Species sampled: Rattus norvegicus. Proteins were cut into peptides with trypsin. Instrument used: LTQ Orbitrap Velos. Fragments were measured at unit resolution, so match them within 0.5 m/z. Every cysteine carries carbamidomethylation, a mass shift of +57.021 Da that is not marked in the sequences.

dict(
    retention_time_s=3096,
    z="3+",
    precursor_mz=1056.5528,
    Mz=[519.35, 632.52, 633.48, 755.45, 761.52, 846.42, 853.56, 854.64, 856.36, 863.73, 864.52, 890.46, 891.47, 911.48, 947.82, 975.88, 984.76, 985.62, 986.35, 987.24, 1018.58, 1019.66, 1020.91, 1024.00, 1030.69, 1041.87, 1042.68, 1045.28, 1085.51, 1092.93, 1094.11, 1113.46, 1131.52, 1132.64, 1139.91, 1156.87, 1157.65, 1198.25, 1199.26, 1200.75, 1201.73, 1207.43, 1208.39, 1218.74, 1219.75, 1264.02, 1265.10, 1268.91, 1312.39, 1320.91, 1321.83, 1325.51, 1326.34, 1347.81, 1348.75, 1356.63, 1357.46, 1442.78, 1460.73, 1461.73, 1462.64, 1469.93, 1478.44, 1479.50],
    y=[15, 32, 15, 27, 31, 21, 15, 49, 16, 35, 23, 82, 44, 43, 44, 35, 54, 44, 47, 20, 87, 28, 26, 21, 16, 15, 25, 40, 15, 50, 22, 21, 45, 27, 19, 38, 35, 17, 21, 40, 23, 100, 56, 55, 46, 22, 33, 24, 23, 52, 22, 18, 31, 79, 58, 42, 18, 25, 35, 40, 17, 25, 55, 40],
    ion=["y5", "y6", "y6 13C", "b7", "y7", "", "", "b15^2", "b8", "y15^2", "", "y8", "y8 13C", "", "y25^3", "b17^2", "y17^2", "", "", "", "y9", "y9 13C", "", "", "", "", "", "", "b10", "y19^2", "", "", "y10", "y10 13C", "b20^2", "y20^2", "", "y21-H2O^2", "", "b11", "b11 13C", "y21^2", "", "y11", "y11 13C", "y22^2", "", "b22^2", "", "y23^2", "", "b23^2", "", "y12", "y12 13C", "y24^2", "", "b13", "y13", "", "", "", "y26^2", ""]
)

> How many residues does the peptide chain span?
28 amino acid residues.

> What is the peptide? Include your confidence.
VIDEANLTKTDLEHQIESLKEELGSLSR
Assignment confidence: 99%
Also possible: nothing close